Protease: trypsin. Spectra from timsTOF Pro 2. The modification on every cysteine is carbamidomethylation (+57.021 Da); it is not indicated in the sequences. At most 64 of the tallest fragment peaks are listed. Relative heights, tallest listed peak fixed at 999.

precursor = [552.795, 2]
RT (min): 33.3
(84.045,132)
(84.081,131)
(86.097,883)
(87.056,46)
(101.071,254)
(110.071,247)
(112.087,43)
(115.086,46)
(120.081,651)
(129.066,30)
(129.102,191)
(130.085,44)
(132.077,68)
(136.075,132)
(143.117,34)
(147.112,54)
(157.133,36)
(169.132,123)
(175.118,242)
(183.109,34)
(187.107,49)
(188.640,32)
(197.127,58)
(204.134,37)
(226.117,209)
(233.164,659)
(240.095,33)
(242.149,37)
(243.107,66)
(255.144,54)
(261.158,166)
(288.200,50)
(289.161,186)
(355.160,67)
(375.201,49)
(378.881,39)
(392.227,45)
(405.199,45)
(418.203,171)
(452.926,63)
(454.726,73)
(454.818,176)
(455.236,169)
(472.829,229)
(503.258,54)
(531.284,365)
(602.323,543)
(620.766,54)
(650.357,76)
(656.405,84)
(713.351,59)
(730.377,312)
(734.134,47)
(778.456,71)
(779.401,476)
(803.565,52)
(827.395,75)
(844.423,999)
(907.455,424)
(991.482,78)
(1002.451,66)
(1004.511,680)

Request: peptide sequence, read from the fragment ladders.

Precursor at m/z 552.795 and 2+, hence neutral mass 1103.575 Da.

y ladder (C-terminus first), start = water + proton (19.018):
y1 175.118: +156.100 = R
y2 289.161: +114.043 = N
y3 418.203: +129.042 = E
y4 531.284: +113.081 = L/I
y5 602.323: +71.039 = A
y6 730.377: +128.054 = Q
y7 844.423: +114.046 = N
y8 991.482: +147.059 = F
Subtracting the last y ion from MH+: 113.10 = L/I

b series, N-terminal end first, starting from the mass of a proton (1.007):
b2 261.158: +260.151 = possibly F + L/I
b3 375.201: +114.043 = N
b4 503.258: +128.057 = Q

LFNQAIENR, calculated mass 1103.572 Da, is the peptide that was matched. Note that the steps do not separate L from I.

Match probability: 0.99
Peak labels: [(844.423, "y(7)"), (86.097, "L/I immonium"), (233.164, "a(2)"), (120.081, "F immonium"), (602.323, "y(5)"), (531.284, "y(4)"), (730.377, "y(6)"), (101.071, "Q immonium"), (175.118, "y(1)"), (289.161, "y(2)"), (418.203, "y(3)"), (261.158, "b(2)"), (84.045, "E-18 immonium"), (991.482, "y(8)"), (827.395, "y(7)-17"), (243.107, "internal NQ"), (713.351, "y(6)-17"), (503.258, "b(4)"), (375.201, "b(3)"), (87.056, "N immonium"), (112.087, "R-17 immonium")]